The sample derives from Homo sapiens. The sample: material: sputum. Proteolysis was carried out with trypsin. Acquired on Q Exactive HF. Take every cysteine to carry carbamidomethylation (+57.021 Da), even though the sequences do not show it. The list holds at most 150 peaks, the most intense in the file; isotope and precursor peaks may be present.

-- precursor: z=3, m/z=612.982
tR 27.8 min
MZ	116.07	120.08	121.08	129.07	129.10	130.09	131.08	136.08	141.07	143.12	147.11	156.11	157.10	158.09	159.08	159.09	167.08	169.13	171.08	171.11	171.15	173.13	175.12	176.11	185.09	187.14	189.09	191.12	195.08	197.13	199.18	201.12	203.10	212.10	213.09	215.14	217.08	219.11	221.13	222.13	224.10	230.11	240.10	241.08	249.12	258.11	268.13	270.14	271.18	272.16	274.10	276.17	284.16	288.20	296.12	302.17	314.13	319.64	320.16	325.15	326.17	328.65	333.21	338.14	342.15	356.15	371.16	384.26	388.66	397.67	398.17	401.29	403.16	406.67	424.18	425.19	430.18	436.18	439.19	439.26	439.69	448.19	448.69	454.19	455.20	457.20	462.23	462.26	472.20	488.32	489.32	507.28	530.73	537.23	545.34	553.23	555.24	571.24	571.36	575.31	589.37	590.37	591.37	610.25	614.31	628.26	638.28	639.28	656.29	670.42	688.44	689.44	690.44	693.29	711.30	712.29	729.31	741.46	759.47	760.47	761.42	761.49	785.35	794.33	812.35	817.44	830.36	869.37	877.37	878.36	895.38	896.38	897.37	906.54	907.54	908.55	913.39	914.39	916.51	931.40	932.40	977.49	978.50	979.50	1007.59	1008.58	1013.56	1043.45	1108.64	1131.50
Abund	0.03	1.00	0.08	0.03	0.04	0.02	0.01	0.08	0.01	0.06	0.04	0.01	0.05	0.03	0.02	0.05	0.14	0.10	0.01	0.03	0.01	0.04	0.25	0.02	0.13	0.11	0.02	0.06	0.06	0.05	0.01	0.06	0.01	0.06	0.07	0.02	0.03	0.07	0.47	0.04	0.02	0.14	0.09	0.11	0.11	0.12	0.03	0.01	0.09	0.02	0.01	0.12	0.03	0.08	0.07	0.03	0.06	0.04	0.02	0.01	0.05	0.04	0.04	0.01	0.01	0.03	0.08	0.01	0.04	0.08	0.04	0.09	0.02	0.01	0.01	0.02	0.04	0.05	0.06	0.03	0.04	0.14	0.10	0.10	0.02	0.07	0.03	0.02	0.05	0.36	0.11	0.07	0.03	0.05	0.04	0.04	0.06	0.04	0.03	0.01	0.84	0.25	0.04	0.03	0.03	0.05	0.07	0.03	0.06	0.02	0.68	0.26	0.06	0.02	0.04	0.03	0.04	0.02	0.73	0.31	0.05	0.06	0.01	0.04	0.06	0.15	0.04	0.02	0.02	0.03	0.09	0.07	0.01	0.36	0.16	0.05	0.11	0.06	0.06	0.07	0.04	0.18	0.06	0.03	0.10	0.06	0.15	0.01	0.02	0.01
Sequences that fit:
* QEPSQ(+0.98)GTTTFAVTSILR (0.95)
Molecular formula: C79H129N21O29
Intensity explained: 70%
Bond coverage: 13 of 16
Protein's organism: Homo sapiens
Observed mass: 1835.924 Da
Residues the ladder does not order: Q1-E2, P3-Q5
Fragment annotation:
mz,ion
120.08,imm. F
121.08,imm. F isotope
131.08,GT-CO internal
141.07,GT-H2O internal
143.12,AV-CO internal
157.10,PS-CO internal
158.09,y1-NH3
159.08,GT internal
167.08,PS-H2O internal
171.08,TS-H2O internal
171.11,AV internal
173.13,VT-CO internal
175.12,y1
185.09,PS internal
189.09,TS internal
191.12,FA-CO internal
201.12,VT internal
203.10,TT internal
217.08,SQ(+0.98) internal
219.11,FA internal
221.13,TF-CO internal
222.13,TF-CO internal isotope
230.11,a2
240.10,b2-H2O
241.08,b2-NH3
249.12,TF internal
258.11,b2
271.18,y2-NH3
272.16,AVT internal
274.10,SQ(+0.98)G internal
284.16,TSI-H2O internal
288.20,y2
296.12,EPS-H2O internal
302.17,TSI internal
314.13,EPS internal
320.16,TFA internal
338.14,b3-NH3
371.16,PSQ(+0.98)G internal
384.26,y3-NH3
401.29,y3
424.18,b4-H2O
472.20,PSQ(+0.98)GT internal
488.32,y4
489.32,y4 isotope
553.23,b5-H2O
571.24,b5
571.36,y5-H2O
589.37,y5
590.37,y5 isotope
591.37,y5 2nd isotope
610.25,b6-H2O
628.26,b6
670.42,y6-H2O
688.44,y6
689.44,y6 isotope
690.44,y6 2nd isotope
711.30,b7-H2O
729.31,b7
741.46,y7-H2O
759.47,y7
760.47,y7 isotope
812.35,b8-H2O
830.36,b8
906.54,y8
907.54,y8 isotope
908.55,y8 2nd isotope
913.39,b9-H2O
914.39,b9-H2O isotope
931.40,b9
932.40,b9 isotope
1007.59,y9
1108.64,y10
1131.50,b11-H2O